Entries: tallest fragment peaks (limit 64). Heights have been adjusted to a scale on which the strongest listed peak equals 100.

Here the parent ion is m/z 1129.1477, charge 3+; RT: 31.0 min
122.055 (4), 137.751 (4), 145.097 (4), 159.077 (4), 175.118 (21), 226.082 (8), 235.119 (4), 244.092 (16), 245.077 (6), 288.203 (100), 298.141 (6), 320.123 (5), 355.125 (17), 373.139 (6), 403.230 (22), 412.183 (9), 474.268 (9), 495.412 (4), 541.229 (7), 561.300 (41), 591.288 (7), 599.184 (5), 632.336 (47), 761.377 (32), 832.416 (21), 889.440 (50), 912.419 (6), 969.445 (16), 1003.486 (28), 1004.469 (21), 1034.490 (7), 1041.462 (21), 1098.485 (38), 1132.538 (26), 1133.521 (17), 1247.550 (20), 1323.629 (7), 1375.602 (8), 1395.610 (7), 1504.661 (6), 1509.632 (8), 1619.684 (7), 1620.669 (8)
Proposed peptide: TAM(ox)STPH(cam)VAEPAENEQDEQDENGAEASADLR
Reliability: possible
Runners-up: (cam)-TAM(ox)STPHVAEPAENEQDEQDENGAEASADLR - unlikely
The fragments leave the site open.
Interpreted peaks for the first candidate:
a2	145.097
int(AS)	159.077
y1	175.118
int(EN-H2O)	226.082
int(EN)	244.092
int(DE)	245.077
y2	288.203
int(AEP)	298.141
b3	320.123
y3	403.230
int(PAEN)	412.183
y4	474.268
int(PAENE)	541.229
y5	561.300
int(PH(cam)VAE)	591.288
y6	632.336
y7	761.377
y8	832.416
y9	889.440
b9	969.445
y10	1003.486
b10-CH4SO	1034.490
b10	1098.485
y11	1132.538
y12	1247.550
y13	1375.602
b13	1395.610
y14	1504.661
y15	1619.684
b15-H2O	1620.669

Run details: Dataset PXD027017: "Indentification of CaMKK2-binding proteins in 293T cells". This sample is of Homo sapiens origin. Sample conditions: strain: HEK293T; material: cells; genotype: Flag empty vector; treatment: pull-down control (Flag empty vector); extract: anti-Flag immunoprecipitate. The protease here was trypsin. Setup: Q Exactive, HCD.